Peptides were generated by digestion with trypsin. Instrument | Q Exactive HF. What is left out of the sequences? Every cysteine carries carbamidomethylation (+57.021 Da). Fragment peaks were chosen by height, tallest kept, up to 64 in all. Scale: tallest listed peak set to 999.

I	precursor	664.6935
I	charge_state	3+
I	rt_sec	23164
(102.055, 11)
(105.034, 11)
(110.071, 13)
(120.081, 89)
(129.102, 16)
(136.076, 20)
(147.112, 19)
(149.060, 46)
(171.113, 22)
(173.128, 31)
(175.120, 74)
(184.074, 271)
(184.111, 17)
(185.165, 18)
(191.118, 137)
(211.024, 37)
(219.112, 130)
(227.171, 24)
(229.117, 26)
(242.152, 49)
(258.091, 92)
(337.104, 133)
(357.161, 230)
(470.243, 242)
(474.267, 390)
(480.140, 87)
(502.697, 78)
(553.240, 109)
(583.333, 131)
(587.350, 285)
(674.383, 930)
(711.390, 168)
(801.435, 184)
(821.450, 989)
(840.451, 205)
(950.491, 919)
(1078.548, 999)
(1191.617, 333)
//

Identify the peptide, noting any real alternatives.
{"AFLPCVLLQEFSLAVER": "99%"}

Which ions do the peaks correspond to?
E immonium	102.055
F immonium	120.081
AV internal	171.113
y(1)	175.120
a(2)	191.118
b(2)	219.112
VE internal	229.117
PC internal	258.091
PCV internal	357.161
LPCV internal	470.243
y(4)	474.267
y(5)	587.350
y(6)	674.383
b(7)	801.435
y(7)	821.450
y(8)	950.491
y(9)	1078.548
y(10)	1191.617

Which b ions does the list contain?
b2 and b7.

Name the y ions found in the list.
y1, y4, y5, y6, y7, y8, y9 and y10.

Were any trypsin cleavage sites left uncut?
No.